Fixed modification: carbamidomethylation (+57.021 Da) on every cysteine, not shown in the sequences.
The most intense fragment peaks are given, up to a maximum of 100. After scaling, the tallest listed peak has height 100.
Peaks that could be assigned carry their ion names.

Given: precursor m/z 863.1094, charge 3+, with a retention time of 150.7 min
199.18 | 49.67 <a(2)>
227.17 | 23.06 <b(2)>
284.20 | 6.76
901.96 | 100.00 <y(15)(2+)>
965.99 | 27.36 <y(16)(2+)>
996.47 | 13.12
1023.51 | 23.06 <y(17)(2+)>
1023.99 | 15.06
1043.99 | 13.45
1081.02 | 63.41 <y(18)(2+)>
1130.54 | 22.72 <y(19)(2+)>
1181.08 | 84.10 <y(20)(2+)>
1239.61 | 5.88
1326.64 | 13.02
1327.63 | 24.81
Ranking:
  LITVDDQPCSVTTLRDITQQQR	0.90
Calculated mass: 2586.3072 Da
Mass error: -0.3 ppm
Intensity explained: 81%
Taxon: Pseudomonas putida
Order not shown by the fragments: P8-R22

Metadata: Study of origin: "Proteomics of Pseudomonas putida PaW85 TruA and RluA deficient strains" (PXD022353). Taxonomy: Pseudomonas putida KT2440. The sample: strain: PaW85 (KT2440 isogenic); material: whole cells; genotype: wild type; medium: M9 glucose + casamino acids; time: mid-log phase. Digestion enzyme: trypsin. MS/MS acquired on LTQ Orbitrap XL.